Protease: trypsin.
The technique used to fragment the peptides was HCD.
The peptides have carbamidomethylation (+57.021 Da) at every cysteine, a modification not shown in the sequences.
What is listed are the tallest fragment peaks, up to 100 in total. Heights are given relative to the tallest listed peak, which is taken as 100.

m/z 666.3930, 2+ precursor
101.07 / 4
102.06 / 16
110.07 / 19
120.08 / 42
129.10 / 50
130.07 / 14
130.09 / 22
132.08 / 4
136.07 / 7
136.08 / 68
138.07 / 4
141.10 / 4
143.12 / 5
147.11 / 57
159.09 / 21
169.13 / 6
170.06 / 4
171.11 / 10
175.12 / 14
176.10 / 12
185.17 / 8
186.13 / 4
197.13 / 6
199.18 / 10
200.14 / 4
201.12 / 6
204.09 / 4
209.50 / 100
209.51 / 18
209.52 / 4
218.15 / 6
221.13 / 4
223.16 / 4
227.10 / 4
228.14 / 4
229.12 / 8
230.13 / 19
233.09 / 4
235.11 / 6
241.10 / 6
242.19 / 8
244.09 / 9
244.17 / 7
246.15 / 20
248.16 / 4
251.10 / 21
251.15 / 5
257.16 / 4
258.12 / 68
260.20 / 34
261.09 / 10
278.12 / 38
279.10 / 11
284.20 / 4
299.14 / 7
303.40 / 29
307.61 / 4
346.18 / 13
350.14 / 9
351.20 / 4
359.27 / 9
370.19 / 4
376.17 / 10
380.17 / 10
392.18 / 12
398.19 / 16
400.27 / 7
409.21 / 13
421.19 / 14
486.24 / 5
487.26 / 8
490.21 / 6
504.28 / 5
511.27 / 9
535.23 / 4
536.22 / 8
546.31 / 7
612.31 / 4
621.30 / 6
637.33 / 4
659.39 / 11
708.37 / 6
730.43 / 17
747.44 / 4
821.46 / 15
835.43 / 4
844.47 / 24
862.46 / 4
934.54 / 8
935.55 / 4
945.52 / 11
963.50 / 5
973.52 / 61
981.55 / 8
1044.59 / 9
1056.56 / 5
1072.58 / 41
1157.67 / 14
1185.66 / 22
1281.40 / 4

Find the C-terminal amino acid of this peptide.
K, lysine.

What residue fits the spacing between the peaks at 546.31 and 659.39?
The gap is 113.08, which matches leucine or isoleucine (L/I), residue mass 113.08.

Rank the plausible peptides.
RIFELANEVLK
Confidence in the match: firm, 99%

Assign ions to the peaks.
973.52,b8
147.11,y1
129.10,y1-H2O
120.08,immonium F
1072.58,b9
260.20,y2
844.47,b7
1185.66,b10
130.09,y1-NH3
730.43,b6
102.06,immonium E
1157.67,y10-H2O
659.39,b5
945.52,a8
359.27,y3
1044.59,y9-H2O
242.19,y2-H2O
487.26,b8++
546.31,b4

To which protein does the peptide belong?
Probable malonyl-CoA-acyl carrier protein transacylase, mitochondrial (beg, Q8T3L6), residues 94 to 104.